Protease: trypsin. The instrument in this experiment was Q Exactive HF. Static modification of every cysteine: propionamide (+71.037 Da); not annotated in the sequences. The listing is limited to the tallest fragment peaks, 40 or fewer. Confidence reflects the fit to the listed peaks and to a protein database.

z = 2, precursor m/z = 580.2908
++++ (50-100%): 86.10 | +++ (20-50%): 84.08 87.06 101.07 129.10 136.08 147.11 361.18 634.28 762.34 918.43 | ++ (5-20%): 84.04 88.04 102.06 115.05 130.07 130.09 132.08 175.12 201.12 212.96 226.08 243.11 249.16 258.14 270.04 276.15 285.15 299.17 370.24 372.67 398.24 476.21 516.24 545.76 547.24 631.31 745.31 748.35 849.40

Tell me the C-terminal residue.
R, arginine.

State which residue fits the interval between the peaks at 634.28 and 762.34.
The distance between the peaks is 128.06, which fits the residue mass of glutamine (Q), 128.06.

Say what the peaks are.
y1 175.12
y3 361.18
y4 476.21
y5 547.24
y6 634.28
y7 762.34
y9 918.43
b4 299.17
b5 398.24
y7-NH3 745.31
y7-H2O^2+ 372.67
a2 101.07
a5 370.24
internal-GVQ 285.15
immonium E-H2O 84.04
immonium L/I 86.10
immonium E 102.06

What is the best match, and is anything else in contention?
1) GALGVQSAN(deam)GER - 0.99